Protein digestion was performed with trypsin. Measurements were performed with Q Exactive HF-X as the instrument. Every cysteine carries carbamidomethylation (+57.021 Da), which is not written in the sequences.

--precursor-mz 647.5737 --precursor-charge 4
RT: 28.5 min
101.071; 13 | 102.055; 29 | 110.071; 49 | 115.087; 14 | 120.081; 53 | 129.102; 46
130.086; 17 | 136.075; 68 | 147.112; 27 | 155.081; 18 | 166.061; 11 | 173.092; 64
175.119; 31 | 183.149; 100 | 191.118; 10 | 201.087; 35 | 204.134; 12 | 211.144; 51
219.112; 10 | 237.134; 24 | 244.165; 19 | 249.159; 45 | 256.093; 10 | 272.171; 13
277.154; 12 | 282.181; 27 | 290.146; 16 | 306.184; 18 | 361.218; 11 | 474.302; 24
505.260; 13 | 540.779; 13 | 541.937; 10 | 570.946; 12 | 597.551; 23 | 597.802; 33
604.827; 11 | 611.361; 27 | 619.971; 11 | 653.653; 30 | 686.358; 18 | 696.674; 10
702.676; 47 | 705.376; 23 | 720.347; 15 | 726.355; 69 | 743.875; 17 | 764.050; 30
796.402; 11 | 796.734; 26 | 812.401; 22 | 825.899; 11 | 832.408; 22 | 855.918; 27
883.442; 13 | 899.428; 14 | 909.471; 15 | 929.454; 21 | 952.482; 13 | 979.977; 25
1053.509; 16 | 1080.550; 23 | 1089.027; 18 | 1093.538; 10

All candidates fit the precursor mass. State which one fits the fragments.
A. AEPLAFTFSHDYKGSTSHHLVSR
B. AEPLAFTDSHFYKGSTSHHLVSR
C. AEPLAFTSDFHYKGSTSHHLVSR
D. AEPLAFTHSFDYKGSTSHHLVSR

Choose A, AEPLAFTFSHDYKGSTSHHLVSR. Tally of matched b and y ions: 25 for A, 20 for B, 20 for C and 21 for D.

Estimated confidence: confident, 99%
Fragment ions:
E immonium 102.055
H immonium 110.071
F immonium 120.081
Y immonium 136.075
a2 173.092
y1 175.119
PL-CO internal 183.149
AF-CO internal 191.118
b2 201.087
PL internal 211.144
AF internal 219.112
PLA internal 282.181
y5 2+ 306.184
y3 361.218
y4 474.302
y10 2+ 540.779
y14 3+ 541.937
y15 3+ 570.946
y21 4+ 597.551
y21 4+ isotope 597.802
y11 2+ 604.827
y5 611.361
y16 3+ 619.971
y17 3+ 653.653
y12 2+ 686.358
y18 3+ 702.676
y19 3+ 726.355
y13 2+ 743.875
y20 3+ 764.050
y21 3+ 796.402
y21 3+ isotope 796.734
y14 2+ 812.401
y15 2+ 855.918
y16 2+ 929.454
y17 2+ 979.977
y18 2+ 1053.509
y10 1080.550
y19 2+ 1089.027